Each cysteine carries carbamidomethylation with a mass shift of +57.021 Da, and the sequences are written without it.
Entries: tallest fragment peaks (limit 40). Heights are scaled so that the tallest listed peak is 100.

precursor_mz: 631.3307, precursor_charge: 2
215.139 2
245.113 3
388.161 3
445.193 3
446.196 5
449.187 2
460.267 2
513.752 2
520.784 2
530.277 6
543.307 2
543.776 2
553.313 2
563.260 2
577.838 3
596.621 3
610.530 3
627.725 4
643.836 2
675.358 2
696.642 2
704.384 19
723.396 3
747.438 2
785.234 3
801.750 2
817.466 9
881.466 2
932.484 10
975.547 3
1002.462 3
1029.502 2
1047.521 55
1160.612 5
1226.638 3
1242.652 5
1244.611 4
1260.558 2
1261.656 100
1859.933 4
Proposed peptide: TIDDLEDK[Lactyl]LK - very likely, 85%
Chemical formula: C54H92N12O22; Theoretical neutral mass: 1260.6449 Da; Cleavages seen: 5 of 9; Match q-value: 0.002; Neutral mass: 1260.647 Da
Assignments: 215.139 is b(2), 445.193 is b(4), 704.384 is y(5), 817.466 is y(6), 1002.462 is b(8), 1029.502 is y(8)-H2O, 1047.521 is y(8), 1160.612 is y(9), 1261.656 is prec

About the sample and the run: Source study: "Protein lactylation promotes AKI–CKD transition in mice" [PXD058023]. Organism(s): Mus musculus. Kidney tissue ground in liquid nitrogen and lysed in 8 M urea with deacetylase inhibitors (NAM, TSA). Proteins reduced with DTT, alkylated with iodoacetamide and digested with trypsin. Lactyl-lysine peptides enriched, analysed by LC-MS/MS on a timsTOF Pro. Sample details: material: kidney. The protease here was trypsin. The peptides were measured on timsTOF Pro. Processing: isotope clusters collapsed and converted to charge 1; other peaks left as measured.